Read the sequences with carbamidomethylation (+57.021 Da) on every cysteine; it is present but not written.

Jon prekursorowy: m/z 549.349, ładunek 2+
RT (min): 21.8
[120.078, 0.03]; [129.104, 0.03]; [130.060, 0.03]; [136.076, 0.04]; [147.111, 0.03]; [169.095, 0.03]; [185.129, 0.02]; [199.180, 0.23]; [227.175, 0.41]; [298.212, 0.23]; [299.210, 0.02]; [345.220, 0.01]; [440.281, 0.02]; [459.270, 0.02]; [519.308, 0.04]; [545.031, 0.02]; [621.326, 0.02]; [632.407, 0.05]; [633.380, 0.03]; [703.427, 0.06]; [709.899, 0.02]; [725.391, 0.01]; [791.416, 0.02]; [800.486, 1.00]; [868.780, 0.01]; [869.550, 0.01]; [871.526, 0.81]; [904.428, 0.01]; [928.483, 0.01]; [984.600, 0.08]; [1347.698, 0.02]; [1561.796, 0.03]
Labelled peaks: 147.11: y_1 +K, 519.31: y_5, 632.41: y_6 +L, 703.43: y_7 +A, 800.49: y_8 +P, 871.53: y_9 +A, 984.60: y_10 +L, 227.18: b_2 +IL, 298.21: b_3 +A, 199.18: a_2, 169.10: internal AP, 185.13: internal LA
Possible identities: {"ILAPALTGTLK": "99%"}
Calculated mass: 1096.6856 Da
Backbone bonds with an ion: 7 of 10
Observed mass: 1096.683 Da
Order taken from the database: T7-L10

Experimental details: Sample conditions: organism: Schwanniomyces etchellsii; strain: CECT 11406; material: yeast cells. The digesting enzyme was trypsin. Which instrument? TripleTOF 6600+.